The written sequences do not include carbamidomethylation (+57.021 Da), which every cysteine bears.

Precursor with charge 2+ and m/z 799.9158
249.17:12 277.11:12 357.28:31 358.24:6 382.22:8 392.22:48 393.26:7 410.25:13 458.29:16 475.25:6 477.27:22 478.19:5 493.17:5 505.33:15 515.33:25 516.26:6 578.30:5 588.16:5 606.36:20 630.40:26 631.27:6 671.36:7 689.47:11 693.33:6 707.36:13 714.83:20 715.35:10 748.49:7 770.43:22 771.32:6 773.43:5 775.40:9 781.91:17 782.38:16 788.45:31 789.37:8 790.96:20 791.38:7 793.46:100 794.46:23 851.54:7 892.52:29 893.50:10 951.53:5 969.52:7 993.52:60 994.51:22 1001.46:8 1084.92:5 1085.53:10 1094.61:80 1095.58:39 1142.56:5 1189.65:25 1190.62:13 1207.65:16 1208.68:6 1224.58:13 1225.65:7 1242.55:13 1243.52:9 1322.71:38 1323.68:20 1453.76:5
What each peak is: y3 at 357.28 | y4 at 458.29 | y5 at 515.33 | y6 at 630.40 | y7 at 793.46 | y8 at 892.52 | y9 at 993.52 | y10 at 1094.61 | y11 at 1207.65 | y12 at 1322.71 | b2 at 277.11 | b3 at 392.22 | b4 at 505.33 | b5 at 606.36 | b6 at 707.36 | b8 at 969.52 | b11 at 1242.55 | y7-H2O at 775.40 | y11-H2O at 1189.65 | b6-H2O at 689.47 | b7-H2O at 788.45 | b8-H2O at 951.53 | b11-H2O at 1224.58 | a2 at 249.17 | a4 at 477.27 | a5 at 578.30 | p-H2O++ at 790.96 | y3 M+1 at 358.24 | b3 M+1 at 393.26 | y5 M+1 at 516.26 | y6 M+1 at 631.27 | b7-H2O M+1 at 789.37 | y7 M+1 at 794.46 | y8 M+1 at 893.50 | y9 M+1 at 994.51 | y10 M+1 at 1095.58 | y11 M+1 at 1208.68 | b11 M+1 at 1243.52 | y12 M+1 at 1323.68
ID: YLDITTVYDGTPLK
Confidence: 99%
Calculated monoisotopic mass: 1597.8239 Da; Precursor mass error: -4.3 ppm; Explained intensity: 79%; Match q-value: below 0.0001; Protein match: Protochlorophyllide reductase (AB1Y20_011385, A0AB34IQG2); Residues: 32-45; Taxon: Prymnesium parvum; Residues whose order the peaks leave open: Y1-L2, P12-K14

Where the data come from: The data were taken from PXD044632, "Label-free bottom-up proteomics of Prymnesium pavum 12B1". Organism: Prymnesium parvum. Sample details: strain: 12B1; material: lyophilized cell pellet; extract: tryptic peptides (urea/SDS lysate). Digestion protease: trypsin. Spectra from Orbitrap Fusion, fragmentation method CID. The fragment scans are low resolution (about ±0.5 m/z).